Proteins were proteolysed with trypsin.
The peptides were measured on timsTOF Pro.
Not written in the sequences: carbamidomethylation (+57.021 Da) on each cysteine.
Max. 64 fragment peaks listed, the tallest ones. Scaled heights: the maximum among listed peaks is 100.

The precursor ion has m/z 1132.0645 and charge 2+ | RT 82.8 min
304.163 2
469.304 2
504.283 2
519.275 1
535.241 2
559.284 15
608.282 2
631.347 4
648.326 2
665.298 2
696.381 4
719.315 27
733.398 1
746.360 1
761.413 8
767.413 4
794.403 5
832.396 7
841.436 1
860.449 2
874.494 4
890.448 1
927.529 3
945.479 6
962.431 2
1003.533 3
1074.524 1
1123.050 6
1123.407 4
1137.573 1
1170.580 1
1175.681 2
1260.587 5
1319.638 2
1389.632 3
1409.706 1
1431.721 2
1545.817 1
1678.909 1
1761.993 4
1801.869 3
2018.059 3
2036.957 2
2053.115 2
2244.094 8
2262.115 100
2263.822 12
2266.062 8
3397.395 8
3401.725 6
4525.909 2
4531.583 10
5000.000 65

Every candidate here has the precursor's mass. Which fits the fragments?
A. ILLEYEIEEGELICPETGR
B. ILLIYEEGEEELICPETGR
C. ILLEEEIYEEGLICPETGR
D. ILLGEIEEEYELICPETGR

The peptide is ILLEYEIEEGELICPETGR (A).

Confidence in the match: 0.99
Ion assignments: 559.284 (y5) | 719.315 (y6) | 832.396 (y7) | 945.479 (y8) | 1074.524 (y9) | 1260.587 (y11) | 1389.632 (y12) | 962.431 (y16^2) | 2036.957 (y17) | 469.304 (b4) | 761.413 (b6) | 874.494 (b7) | 1003.533 (b8) | 1431.721 (b12) | 1801.869 (b15) | 1123.050 (parent-H2O^2) | 535.241 (int(LEYE))